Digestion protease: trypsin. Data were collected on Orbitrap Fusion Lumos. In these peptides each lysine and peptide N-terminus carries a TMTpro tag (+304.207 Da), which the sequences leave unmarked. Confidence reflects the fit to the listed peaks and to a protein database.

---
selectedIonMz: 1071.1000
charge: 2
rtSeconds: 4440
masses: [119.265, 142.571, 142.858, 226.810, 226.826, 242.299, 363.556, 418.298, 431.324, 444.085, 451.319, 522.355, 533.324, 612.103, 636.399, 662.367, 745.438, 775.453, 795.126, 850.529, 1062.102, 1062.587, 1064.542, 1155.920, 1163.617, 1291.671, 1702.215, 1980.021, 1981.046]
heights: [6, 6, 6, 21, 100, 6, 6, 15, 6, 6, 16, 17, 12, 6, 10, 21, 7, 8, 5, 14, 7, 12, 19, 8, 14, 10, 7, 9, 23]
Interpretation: IDQ[Deamidated]LSSDVQTLNAK
P(correct): 0.99
Modifications: deamidation on Q3
Precursor error: -0.8 ppm
Explained intensity: 43%
Backbone bonds with an ion: 10 of 13
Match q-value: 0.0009
Measured neutral mass: 2140.185 Da
Peak assignments:
  418.30 b1
  451.32 y1
  522.36 y2
  533.32 b2
  636.40 y3
  662.37 b3
  775.45 b4
  850.53 y5
  1062.10 precursor-H2O^2
  1062.59 precursor-NH3^2
  1064.54 b7
  1163.62 b8
  1291.67 b9